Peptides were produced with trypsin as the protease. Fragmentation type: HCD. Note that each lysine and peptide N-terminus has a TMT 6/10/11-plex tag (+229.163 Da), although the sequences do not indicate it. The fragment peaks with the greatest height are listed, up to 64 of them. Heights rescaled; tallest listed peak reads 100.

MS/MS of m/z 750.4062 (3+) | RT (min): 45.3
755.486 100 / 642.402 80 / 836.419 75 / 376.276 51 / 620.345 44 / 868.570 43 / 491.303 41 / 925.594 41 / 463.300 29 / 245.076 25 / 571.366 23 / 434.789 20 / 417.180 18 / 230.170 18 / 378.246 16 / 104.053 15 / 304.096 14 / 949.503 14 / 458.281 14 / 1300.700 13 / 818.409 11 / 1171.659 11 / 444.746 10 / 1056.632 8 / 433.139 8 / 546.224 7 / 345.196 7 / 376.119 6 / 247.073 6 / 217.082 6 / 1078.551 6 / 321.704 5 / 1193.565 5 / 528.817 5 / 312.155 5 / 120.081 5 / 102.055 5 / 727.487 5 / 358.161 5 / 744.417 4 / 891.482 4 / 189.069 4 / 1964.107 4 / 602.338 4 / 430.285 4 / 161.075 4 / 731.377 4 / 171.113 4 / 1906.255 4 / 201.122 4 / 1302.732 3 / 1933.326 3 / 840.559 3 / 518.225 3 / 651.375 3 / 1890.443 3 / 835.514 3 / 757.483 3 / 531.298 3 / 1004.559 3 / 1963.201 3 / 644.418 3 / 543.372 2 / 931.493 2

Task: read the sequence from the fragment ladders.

For precursor m/z 750.4062 and charge 3+: neutral mass 2248.197 Da.

Here is the y series, read from the C-terminus and starting from water plus a proton (19.018):
y1 376.276: +357.258 = K(+229.16)
y2 491.303: +115.027 = D
y3 620.345: +129.042 = E
y5 836.419: +216.074 = a mass that would fit C + L/I, or D + T, or E + S
y6 949.503: +113.084 = L/I
y7 1078.551: +129.048 = E
y8 1193.565: +115.014 = D
The whole peptide (MH+) lies 1055.64 above the last y ion, matching a gap that this step does not resolve

b series (read from the N-terminus; start 1.007, a proton):
b1 345.196: +344.189 = D with the terminal +229.16
b2 458.281: +113.085 = L/I
b3 571.366: +113.085 = L/I
b4 642.402: +71.036 = A
b5 755.486: +113.084 = L/I
b6 868.570: +113.084 = L/I
b7 925.594: +57.024 = G
b8 1056.632: +131.038 = M
b9 1171.659: +115.027 = D
b10 1300.700: +129.041 = E

Putting the steps together: DLLALLGMDEL[gap 216.074]EDK. This is not a full sequence. Read L as L or I.

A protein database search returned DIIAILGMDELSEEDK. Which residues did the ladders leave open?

Gap 216.074 -> SE (216.075)
Its calculated mass is 2248.191 Da, and the precursor gives 2248.197.

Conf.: 0.99
Assigned peaks:
102.06: E immonium
104.05: M immonium
161.08: int GM-CO
171.11: int LG
189.07: int GM
201.12: int LS
217.08: int SE
230.17: cleaved tag
245.08: int DE
247.07: int MD
304.10: int GMD
345.20: b1
358.16: int DEL
376.12: int MDE
376.28: y1
417.18: int LGMD
430.29: a2
433.14: int GMDE
458.28: b2
491.30: y2
543.37: a3
571.37: b3
602.34: y3-H2O
620.35: y3
642.40: b4
727.49: a5
731.38: y4-H2O
755.49: b5
818.41: y5-H2O
836.42: y5
868.57: b6
925.59: b7
931.49: y6-H2O
949.50: y6
1056.63: b8
1078.55: y7
1171.66: b9
1193.57: y8
1300.70: b10